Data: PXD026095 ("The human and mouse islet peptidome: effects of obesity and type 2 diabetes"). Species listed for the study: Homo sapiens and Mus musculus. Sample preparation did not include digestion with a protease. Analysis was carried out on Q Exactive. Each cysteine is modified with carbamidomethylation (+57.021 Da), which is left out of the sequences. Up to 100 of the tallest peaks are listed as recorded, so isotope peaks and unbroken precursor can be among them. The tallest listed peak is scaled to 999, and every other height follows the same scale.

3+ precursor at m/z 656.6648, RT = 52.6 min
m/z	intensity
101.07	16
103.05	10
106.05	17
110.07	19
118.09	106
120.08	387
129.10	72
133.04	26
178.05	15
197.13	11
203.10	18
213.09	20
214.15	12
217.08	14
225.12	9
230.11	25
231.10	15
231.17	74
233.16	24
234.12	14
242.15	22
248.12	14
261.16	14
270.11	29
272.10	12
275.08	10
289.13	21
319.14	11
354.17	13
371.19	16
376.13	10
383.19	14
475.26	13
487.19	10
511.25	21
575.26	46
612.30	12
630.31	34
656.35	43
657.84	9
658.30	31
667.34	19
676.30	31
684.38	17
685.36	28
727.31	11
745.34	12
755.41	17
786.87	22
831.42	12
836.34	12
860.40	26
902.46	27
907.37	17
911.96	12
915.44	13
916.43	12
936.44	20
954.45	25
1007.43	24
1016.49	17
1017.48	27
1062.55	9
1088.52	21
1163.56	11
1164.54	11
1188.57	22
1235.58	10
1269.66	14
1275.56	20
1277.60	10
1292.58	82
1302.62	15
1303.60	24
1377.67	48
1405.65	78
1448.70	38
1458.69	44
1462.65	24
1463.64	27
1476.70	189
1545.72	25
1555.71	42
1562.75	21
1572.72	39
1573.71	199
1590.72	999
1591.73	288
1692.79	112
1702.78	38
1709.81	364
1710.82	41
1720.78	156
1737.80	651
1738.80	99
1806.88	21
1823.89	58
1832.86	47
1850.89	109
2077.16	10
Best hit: KCNTATCATQRLANFLV
Chance of being right: 99%
Mods: only the fixed ones; Elemental formula: C82H138N26O26S2; Calculated mass: 1966.9717 Da; Explained intensity: 54%; Bonds covered: 10 of 16; Order not fixed by the main ion series: K1-C2, N3-A5, T9-R11, N14-F15
Marked peaks: 1737.80 (b15), 120.08 (imm F), 1709.81 (a15), 1573.71 (b14-NH3), 1476.70 (b13), 1720.78 (b15-NH3), 1850.89 (b16), 118.09 (y1), 1738.80 (b15 13C), 1292.58 (b11), 1405.65 (b12), 231.17 (y2), 1377.67 (a12), 575.26 (b5), 1458.69 (b13-H2O), 1710.82 (a15 13C), 1572.72 (b14-H2O), 1448.70 (a13), 658.30 (b6-H2O), 676.30 (b6), 133.04 (imm C(cam)), 860.40 (b15-H2O^2+), 230.11 (int TQ), 233.16 (int FL-CO), 786.87 (b14-H2O^2+), 289.13 (b2), 1275.56 (b11-NH3), 907.37 (b8), 101.07 (imm Q), 261.16 (int FL), 831.42 (y15-H2O^2+), 836.34 (b7), 272.10 (b2-NH3), 275.08 (int CN), 487.19 (b4-NH3), 376.13 (int CNT)